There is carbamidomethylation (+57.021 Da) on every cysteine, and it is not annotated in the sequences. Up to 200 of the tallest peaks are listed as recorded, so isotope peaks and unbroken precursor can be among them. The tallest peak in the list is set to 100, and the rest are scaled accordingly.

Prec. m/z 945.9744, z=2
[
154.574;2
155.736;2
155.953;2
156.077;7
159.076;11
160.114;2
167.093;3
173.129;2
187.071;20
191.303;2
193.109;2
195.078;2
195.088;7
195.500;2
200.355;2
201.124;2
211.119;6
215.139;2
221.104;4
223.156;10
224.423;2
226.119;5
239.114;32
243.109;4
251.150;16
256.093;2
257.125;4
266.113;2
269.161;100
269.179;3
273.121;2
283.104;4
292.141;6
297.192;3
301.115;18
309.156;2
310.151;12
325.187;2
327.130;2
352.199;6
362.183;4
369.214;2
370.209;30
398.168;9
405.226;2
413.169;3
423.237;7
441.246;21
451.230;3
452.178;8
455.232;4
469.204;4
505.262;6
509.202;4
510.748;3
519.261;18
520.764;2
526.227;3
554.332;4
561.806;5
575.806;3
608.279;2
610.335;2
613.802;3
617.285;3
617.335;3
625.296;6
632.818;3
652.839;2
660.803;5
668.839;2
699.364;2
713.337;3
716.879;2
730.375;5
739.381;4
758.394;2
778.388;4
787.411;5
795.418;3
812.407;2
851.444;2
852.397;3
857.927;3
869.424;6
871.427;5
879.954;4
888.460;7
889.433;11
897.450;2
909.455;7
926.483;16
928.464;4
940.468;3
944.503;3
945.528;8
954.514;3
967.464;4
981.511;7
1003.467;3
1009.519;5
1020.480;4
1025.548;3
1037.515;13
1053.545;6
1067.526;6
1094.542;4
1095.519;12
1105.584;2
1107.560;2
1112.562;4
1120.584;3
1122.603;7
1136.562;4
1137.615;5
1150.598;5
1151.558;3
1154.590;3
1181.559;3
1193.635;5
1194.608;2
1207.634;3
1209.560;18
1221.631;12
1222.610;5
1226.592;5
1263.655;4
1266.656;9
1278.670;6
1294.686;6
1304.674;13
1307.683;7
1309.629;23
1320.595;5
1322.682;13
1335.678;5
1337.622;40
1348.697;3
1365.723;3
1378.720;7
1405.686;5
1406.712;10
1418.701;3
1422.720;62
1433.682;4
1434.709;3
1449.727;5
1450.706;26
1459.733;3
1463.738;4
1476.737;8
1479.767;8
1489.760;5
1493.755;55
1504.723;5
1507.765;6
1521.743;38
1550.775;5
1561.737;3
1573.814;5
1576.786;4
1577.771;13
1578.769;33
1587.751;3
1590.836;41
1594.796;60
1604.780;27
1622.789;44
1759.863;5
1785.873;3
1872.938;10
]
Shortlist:
* DANPAGVERGQNQIATHL 99%
Formula: C78H127N27O28 | Error: -0.1 ppm | Share of listed intensity explained: 62% | Bonds covered: 17 of 17 | Protein: Trifunctional enzyme subunit alpha, mitochondrial (ech-1.2, Q9GYT0) | Protein positions: 408-425 | Protein's organism: Caenorhabditis elegans
Annotation:
* 159.076 = a2
* 187.071 = b2
* 211.119 = int. TH-CO
* 221.104 = int. TH-H2O
* 226.119 = int. PAG
* 239.114 = int. TH
* 243.109 = int. QN
* 251.150 = y2-H2O
* 269.161 = y2
* 273.121 = a3
* 283.104 = b3-H2O
* 292.141 = int. ATH-H2O
* 301.115 = b3
* 310.151 = int. ATH
* 325.187 = int. PAGV
* 352.199 = y3-H2O
* 370.209 = y3
* 398.168 = b4
* 423.237 = y4-H2O
* 441.246 = y4
* 452.178 = b5-NH3
* 469.204 = b5
* 509.202 = b6-NH3
* 526.227 = b6
* 554.332 = y5
* 610.335 = int. PAGVER
* 625.296 = b7
* 660.803 = b13-NH3²⁺
* 787.411 = y15-NH3²⁺
* 871.427 = b17-H2O²⁺
* 879.954 = y17-NH3²⁺
* 888.460 = y17²⁺
* 967.464 = b10
* 981.511 = y9
* 1067.526 = a11
* 1095.519 = b11
* 1120.584 = y10-NH3
* 1137.615 = y10
* 1181.559 = a12
* 1209.560 = b12
* 1266.656 = y11
* 1309.629 = a13
* 1320.595 = b13-NH3
* 1337.622 = b13
* 1348.697 = y12-NH3
* 1365.723 = y12
* 1422.720 = a14
* 1433.682 = b14-NH3
* 1450.706 = b14
* 1493.755 = a15
* 1504.723 = b15-NH3
* 1521.743 = b15
* 1573.814 = y15-NH3
* 1590.836 = y15
* 1594.796 = a16
* 1604.780 = b16-H2O
* 1622.789 = b16
* 1759.863 = b17

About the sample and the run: Organism of origin: Caenorhabditis elegans. The study asks whether the disordered C-terminal domain of the synaptonemal complex protein SYP-4 carries phosphorylation sites that regulate meiotic crossovers in C. elegans. HA-tagged SYP-4 was immunoprecipitated from meiotic nuclei of synchronised young adults (three biological replicates; two trypsin-digested, one chymotrypsin-digested) and analysed for phosphosites. There are no treatment or genotype comparisons. Sample conditions: strain: syp-4::ha(ie29); gfp::cosa-1(meIs8); genotype: HA-tagged SYP-4, GFP-tagged COSA-1; material: meiotic nuclei from germline; time: young adult (48 hours after L1); medium: peptone-enriched nematode growth medium with E. coli OP50; treatment: bait: anti-HA antibody (SYP-4::HA); extract: anti-HA immunoprecipitation, in-gel digestion. The protease used was chymotrypsin.